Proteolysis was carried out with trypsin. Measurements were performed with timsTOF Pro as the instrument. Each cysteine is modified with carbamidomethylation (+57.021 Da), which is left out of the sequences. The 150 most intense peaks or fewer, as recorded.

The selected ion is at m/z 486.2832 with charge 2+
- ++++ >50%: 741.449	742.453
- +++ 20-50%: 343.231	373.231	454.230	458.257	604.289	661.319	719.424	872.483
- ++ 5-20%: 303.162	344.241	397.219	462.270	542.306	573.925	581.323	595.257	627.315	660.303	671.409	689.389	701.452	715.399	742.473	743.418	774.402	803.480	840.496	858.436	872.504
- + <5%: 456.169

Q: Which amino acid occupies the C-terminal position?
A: K (lysine).

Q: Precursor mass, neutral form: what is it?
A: Computed: 970.552 Da. Method: (m/z − 1.00728) × 2.

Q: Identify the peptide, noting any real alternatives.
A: VMAVLDPVK, 0.99

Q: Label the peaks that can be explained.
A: {"343.231": "y3", "458.257": "y4", "741.449": "y7", "742.453": "y7 iso1", "872.483": "y8"}